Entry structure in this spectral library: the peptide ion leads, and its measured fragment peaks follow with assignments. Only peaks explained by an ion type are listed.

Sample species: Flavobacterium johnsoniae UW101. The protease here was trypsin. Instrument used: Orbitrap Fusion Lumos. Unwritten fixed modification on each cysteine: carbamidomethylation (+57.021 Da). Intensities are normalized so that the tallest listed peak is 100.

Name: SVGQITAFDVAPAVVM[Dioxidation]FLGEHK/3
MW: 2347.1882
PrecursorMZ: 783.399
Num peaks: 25
159.1118 89 a2+
169.0963 23 b2-H2O+
187.1067 62 b2+
216.1331 10 a3+
240.1332 12 APA internal
266.1593 10 y2-H2O+
268.1645 21 VAP internal
284.1711 12 y2+
334.1377 22 AFD internal
362.1692 15 FDV internal
372.1864 17 b4+
435.1844 14 TAFD internal
470.2328 14 y4+
530.2604 9 PAVVM[Dioxidation] internal
630.3229 24 y11++
730.3823 12 y6+
893.4159 21 y7+
992.4817 25 y8+
1091.5481 20 y9+
1092.5481 21 y9+ isotope
1162.5865 13 y10+
1163.5872 14 y10+ isotope
1241.6277 14 y11-H2O+
1259.6365 100 y11+
1330.6740 30 y12+
Est. probability: 0.90

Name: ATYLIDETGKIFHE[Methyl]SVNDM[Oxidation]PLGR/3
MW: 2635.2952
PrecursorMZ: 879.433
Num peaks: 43
173.0909 8 b2+
175.1179 6 y1+
232.1391 7 y2+
287.1699 9 TGK internal
318.1434 100 b3-H2O+
336.1535 26 b3+
342.2003 3 LID internal
346.1217 5 DET internal
358.1599 3 IDE internal
378.2001 7 TYL internal
400.2540 4 TGKI internal
421.2422 11 a4+
428.1897 3 FHE[Methyl] internal
431.2260 4 b4-H2O+
442.2753 23 y4+
449.2374 17 b4+
459.2067 3 IDET internal
525.3118 52 y5-CH4SO+
589.3097 20 y5+
610.8003 4 y11-CH4SO++
640.3362 5 y6-CH4SO+
642.7990 5 y11++
754.3810 11 y7-CH4SO+
818.3770 10 y7+
853.4492 9 y8-CH4SO+
883.9583 4 y16-CH4SO++
884.4589 8 y16-CH4SO++ isotope
915.9559 4 y16++
917.4439 6 y8+
940.4784 43 y9-CH4SO+
1004.4781 16 y9+
1005.9899 19 y18-CH4SO++
1037.9896 14 y18++
1062.5334 16 y19-CH4SO++
1083.5364 36 y10-CH4SO+
1094.5325 11 y19++
1147.5333 13 y10+
1220.5922 33 y11-CH4SO+
1284.5912 9 y11+
1367.6603 41 y12-CH4SO+
1431.6581 11 y12+
1480.7406 14 y13-CH4SO+
1544.7373 5 y13+
Est. probability: 0.90

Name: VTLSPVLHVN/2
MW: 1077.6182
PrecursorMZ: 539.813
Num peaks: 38
110.0704 25 imm. H
133.0599 8 y1+
169.1325 13 PV-CO internal
173.1274 98 a2+
183.1117 57 b2-H2O+
187.1430 34 TL-CO internal
197.1273 15 PV internal
201.1222 99 b2+
209.1385 11 HV-CO internal
215.1379 20 TL internal
223.1545 8 LH-CO internal
232.1276 9 y2+
237.1335 47 HV internal
251.1490 28 LH internal
266.1472 6 SPV-H2O internal
284.1593 12 SPV internal
296.1956 54 b3-H2O+
302.1693 12 TLS internal
310.2111 7 PVL internal
331.1862 6 y6-NH3++
339.6989 39 y6++
350.2171 28 VLH internal
352.1591 9 y3-NH3+
369.1862 99 y3+
374.2091 8 y7-H2O++
383.2182 5 y7++
397.2433 14 LSPV internal
401.2374 6 b4+
447.2692 49 PVLH internal
482.2695 43 y4+
546.3370 44 PVLHV internal
581.3398 10 y5+
661.3611 8 y6-NH3+
678.3898 100 y6+
765.4210 74 y7+
847.4945 8 b8+
878.5043 42 y8+
979.5488 17 y9+
Est. probability: 0.99